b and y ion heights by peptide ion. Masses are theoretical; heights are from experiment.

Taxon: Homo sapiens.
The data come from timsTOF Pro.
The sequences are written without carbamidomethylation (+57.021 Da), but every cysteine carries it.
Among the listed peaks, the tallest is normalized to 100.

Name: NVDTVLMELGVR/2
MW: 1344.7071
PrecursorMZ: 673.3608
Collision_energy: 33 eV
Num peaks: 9
329.146 77 b3
529.262 57 b5
573.336 47 y5
704.376 100 y6
817.460 41 y7
916.528 38 y8
1017.576 48 y9
1132.603 93 y10
1171.603 35 b11

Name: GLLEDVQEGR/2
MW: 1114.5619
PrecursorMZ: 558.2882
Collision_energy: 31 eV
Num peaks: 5
489.242 58 y4
588.310 46 y5
703.337 51 y6
832.380 100 y7
945.464 33 y8

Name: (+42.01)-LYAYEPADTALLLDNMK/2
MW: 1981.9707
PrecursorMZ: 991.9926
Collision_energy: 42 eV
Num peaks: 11
319.165 100 b2
390.202 77 b3
507.223 39 y4
553.266 60 b4
620.307 39 y5
682.308 77 b5
733.391 76 y6
917.512 37 y8
1301.677 34 y12
1430.720 22 y13
1593.783 39 y14

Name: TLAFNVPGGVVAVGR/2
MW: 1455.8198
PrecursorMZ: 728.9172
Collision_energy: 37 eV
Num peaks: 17
215.139 27 b2
286.176 19 b3
402.246 25 y4
433.245 17 b4
501.314 24 y5
547.287 16 b5
600.383 31 y6
646.356 39 b6
657.404 56 y7
714.426 13 y8
811.478 100 y9
857.452 35 b9
910.547 25 y10
956.520 21 b10
1024.590 47 y11
1171.658 30 y12
1242.695 14 y13

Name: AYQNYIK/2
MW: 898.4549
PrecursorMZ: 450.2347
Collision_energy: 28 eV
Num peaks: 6
423.260 15 y3
537.303 98 y4
640.273 65 b5
665.362 93 y5
753.357 27 b6
828.425 100 y6